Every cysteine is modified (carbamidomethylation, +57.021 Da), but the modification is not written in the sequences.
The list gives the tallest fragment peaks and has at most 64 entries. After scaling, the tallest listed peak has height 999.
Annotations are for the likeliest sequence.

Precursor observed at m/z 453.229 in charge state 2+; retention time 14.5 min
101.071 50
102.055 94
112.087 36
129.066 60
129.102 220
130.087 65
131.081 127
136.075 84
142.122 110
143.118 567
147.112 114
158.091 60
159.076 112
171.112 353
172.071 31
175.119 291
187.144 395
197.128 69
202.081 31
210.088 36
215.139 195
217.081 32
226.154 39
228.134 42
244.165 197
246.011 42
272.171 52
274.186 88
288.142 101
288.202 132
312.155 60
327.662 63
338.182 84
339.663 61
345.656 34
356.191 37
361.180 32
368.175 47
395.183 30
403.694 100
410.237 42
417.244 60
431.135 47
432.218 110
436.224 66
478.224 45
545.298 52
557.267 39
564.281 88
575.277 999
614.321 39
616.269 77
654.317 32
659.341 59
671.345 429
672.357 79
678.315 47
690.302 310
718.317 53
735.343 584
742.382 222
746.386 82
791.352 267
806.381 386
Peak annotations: y1 +R 175.12 | y2 +I 288.20 | y3 +E 417.24 | y4 +M[+15.9949] 564.28 | y5(2+) +N 339.66 | y6 +G 735.34 | y6(2+) 368.18 | y7 +A 806.38 | y7(2+) 403.69 | b2 +VA 171.11 | b3 +G 228.13 | y1-17 158.09 | y5-64 614.32 | y6-64 671.35 | y6-17 718.32 | y7-64 742.38 | y7-17(2+) 395.18 | a2 143.12 | imm(E) 102.06 | imm(R-17) 112.09
What it could be: {"VAGNM[+15.9949]EIR": "confident"}
Calculated mass: 904.4437 Da | Bonds covered: 7 of 7 | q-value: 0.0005 | Protein match: Translation initiation factor eIF2B subunit gamma (AXG93_3833s1210, A0A176VLP8) | Residues: 202-209 | Taxon: Marchantia polymorpha | Precursor neutral mass: 904.443 Da | Stretches of unproven order: none

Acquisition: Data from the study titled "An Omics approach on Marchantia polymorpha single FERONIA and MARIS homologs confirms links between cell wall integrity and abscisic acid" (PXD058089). The sample was sourced from Marchantia polymorpha. Enzymatic digestion was performed using trypsin. Fragmentation was carried out by HCD, with Q Exactive Plus as the instrument.